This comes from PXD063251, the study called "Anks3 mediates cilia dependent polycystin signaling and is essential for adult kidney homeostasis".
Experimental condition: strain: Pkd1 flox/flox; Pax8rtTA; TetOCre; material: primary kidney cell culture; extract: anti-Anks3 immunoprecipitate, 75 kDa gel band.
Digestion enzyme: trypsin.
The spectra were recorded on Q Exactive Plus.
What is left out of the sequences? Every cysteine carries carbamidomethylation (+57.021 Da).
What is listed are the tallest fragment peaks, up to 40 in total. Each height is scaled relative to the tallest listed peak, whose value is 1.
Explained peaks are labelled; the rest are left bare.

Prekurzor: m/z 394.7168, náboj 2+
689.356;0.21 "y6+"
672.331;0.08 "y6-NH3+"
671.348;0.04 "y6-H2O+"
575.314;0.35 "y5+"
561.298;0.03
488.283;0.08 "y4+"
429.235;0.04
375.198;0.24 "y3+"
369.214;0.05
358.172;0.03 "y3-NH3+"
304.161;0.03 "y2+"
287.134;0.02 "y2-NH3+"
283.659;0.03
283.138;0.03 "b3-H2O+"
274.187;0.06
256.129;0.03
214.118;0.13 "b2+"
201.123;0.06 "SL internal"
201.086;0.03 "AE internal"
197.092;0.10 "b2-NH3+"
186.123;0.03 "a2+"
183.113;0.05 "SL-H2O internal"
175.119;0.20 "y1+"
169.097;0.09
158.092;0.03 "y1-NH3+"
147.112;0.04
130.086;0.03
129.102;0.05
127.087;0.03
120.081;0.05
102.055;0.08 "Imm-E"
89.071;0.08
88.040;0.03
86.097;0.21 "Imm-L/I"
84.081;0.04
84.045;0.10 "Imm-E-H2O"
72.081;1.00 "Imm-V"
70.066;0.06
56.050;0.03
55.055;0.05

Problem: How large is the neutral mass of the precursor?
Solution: The m/z less the proton mass (1.00728), all multiplied by 2, is 787.419 Da.

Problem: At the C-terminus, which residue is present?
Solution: That is arginine (R).

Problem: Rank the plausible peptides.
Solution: VNSLAER, 99%

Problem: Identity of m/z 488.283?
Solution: mz=488.283; ion=y4+; description=the last 4 residues (LAER), charge 1+

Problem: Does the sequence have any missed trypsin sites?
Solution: None.

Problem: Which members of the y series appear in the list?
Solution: y1, y2, y3, y4, y5 and y6.

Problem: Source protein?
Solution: Actin-binding protein WASF2 (Wasf2, Q8BH43), residues 65 to 71.